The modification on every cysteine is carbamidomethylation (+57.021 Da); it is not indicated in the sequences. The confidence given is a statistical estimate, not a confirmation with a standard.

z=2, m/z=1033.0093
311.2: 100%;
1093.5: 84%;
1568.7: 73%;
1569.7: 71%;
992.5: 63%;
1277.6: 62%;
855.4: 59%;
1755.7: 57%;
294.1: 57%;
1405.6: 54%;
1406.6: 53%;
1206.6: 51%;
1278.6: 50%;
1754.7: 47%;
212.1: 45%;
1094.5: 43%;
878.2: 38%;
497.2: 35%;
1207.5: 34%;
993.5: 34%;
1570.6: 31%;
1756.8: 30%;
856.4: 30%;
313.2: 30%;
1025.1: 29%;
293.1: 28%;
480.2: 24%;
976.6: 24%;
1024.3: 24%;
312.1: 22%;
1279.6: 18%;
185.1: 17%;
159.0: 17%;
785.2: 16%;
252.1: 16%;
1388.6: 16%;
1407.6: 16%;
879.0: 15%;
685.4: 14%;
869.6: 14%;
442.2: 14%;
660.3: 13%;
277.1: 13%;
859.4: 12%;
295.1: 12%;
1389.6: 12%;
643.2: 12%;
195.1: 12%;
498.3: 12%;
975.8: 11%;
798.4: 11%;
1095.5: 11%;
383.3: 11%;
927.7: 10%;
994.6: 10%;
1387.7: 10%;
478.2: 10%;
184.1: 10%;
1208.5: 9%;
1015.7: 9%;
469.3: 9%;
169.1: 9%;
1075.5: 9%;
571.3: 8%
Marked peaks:
185.1  y1 +R(+10)
313.2  y2 +Q
442.2  y3 +E
571.3  y4 +E
685.4  y5 +N
798.4  y6 +L
855.4  y7 +G
992.5  y8 +H
1093.5  y9 +T
1206.6  y10 +L
1277.6  y11 +A
1405.6  y12 +Q
1568.7  y13 +Y
785.2  y13 2+
1754.7  y14 +W
878.2  y14 2+
927.7  y15 2+ +V
212.1  b2 +NP
311.2  b3 +V
497.2  b4 +W
660.3  b5 +Y
859.4  b7 +QA
1075.5  y9-H2O
1387.7  y12-H2O
1388.6  y12-NH3
195.1  b2-NH3
293.1  b3-H2O
294.1  b3-NH3
480.2  b4-NH3
643.2  b5-NH3
184.1  a2
469.3  a4
1024.3  prec-H2O 2+
159.0  imm(W)
498.3  b4 13C
856.4  y7 13C
993.5  y8 13C
1094.5  y9 13C
1207.5  y10 13C
1278.6  y11 13C
1389.6  y12-NH3 13C
1406.6  y12 13C
1569.7  y13 13C
1755.7  y14 13C
Proposed sequence: NPVWYQALTHGLNEEQR(+10) (very strong, 99%)
Modified residues: a heavy SILAC label on R17
Intensity explained: 82%
Bonds covered: 15 of 16
Species: Homo sapiens
Order taken from the database: N1-P2

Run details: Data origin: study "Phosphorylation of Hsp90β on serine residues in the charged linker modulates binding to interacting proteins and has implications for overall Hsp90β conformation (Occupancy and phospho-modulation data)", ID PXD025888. The material is from Homo sapiens. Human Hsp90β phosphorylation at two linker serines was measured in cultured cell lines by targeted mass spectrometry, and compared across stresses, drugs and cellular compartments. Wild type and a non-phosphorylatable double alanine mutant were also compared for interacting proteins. MS used: Orbitrap Fusion. MS2 resolution: low (0.5 m/z tolerance).